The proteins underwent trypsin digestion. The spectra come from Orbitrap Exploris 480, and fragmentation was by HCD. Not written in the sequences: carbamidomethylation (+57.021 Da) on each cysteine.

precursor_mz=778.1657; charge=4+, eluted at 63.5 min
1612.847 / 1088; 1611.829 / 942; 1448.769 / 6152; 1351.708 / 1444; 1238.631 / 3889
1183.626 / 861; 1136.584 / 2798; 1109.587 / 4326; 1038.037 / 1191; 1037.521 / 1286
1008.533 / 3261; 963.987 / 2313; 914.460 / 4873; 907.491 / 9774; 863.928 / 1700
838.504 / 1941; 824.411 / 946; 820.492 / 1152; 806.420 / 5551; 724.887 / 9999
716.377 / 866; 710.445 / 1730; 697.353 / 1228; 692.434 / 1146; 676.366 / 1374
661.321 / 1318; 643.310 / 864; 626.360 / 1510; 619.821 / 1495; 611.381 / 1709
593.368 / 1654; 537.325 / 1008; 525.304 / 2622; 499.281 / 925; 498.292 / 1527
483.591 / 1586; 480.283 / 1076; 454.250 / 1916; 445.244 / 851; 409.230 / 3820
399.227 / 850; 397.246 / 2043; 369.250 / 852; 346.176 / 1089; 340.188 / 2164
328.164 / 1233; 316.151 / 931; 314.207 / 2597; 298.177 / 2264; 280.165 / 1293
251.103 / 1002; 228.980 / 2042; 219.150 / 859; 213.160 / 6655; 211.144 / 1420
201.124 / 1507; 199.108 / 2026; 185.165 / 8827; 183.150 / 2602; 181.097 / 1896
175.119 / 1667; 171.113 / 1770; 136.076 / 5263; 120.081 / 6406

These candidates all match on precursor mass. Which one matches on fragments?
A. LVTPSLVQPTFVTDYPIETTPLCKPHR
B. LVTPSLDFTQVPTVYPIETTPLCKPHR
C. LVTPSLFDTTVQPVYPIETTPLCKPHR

A
b and y ions matched: 28 for A, 21 for B and 21 for C.

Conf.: firm
Fragment assignments:
m/z 120.081: imm(F)
m/z 136.076: imm(Y)
m/z 171.113: internal-TP-CO
m/z 175.119: y1
m/z 181.097: internal-TP-H2O
m/z 183.150: internal-PI-CO
m/z 185.165: a2
m/z 199.108: internal-TP
m/z 201.124: internal-VT
m/z 211.144: internal-PI
m/z 213.160: b2
m/z 280.165: internal-VTP-H2O
m/z 298.177: internal-VTP
m/z 314.207: b3
m/z 316.151: internal-VTD
m/z 328.164: internal-PTF-H2O
m/z 340.188: internal-PIE
m/z 346.176: internal-PTF
m/z 397.246: internal-PSLV
m/z 409.230: y3
m/z 445.244: internal-PTFV
m/z 454.250: y7^2
m/z 480.283: b5-H2O
m/z 483.591: y12^3
m/z 498.292: b5
m/z 525.304: internal-PSLVQ
m/z 537.325: y4
m/z 593.368: b6-H2O
m/z 611.381: b6
m/z 619.821: y10^2
m/z 661.321: internal-PTFVTD
m/z 676.366: y11^2
m/z 692.434: b7-H2O
m/z 697.353: y5
m/z 710.445: b7
m/z 716.377: y12-NH3^2
m/z 724.887: y12^2
m/z 806.420: y13^2
m/z 820.492: b8-H2O
m/z 838.504: b8
m/z 863.928: y14^2
m/z 907.491: y7
m/z 914.460: y15^2
m/z 963.987: y16^2
m/z 1008.533: y8
m/z 1037.521: y17^2
m/z 1109.587: y9
m/z 1136.584: y19^2
m/z 1238.631: y10
m/z 1351.708: y11
m/z 1448.769: y12
m/z 1611.829: y13